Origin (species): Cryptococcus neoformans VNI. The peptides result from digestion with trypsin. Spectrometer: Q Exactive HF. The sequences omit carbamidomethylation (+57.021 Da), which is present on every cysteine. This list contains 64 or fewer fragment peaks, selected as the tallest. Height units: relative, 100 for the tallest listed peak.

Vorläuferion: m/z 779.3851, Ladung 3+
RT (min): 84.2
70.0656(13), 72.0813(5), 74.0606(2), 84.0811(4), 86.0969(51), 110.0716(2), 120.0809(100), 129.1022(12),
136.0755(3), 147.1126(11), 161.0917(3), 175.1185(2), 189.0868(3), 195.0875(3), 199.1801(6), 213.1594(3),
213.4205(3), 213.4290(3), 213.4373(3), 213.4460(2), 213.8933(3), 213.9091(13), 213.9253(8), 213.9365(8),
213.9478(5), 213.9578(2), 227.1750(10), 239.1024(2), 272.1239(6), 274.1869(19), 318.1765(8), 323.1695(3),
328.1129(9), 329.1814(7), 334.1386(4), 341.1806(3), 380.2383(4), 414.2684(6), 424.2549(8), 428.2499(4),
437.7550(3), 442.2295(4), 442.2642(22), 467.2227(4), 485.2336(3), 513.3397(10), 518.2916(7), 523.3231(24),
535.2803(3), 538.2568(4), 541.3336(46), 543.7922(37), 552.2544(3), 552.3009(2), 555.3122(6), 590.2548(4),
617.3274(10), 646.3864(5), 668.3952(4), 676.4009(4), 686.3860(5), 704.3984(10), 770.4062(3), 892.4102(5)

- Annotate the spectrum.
  147.11 is y1 +K | 74.06 is y1^2 | 318.18 is y3 +GN | 518.29 is y5 +SI | 646.39 is y6 +K | 380.24 is y7^2 +I | 437.76 is y8^2 +D | 543.79 is y10^2 +PD | 617.33 is y11^2 +F | 189.09 is b2 +ST | 590.25 is b5 +TYH | 552.25 is b10^2 | 129.10 is y1-H2O | 535.28 is y10-NH3^2 | 272.12 is b3-H2O | 161.09 is a2 | 328.11 is int. PDD | 70.07 is imm P | 84.08 is imm K-NH3 | 86.10 is imm L/I | 110.07 is imm H | 120.08 is imm F | 136.08 is imm Y

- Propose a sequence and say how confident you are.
  STTYHDDLGLFPDDIKSIGNK
Reliability: almost certain, 99%

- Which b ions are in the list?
  b2, b5 and b10.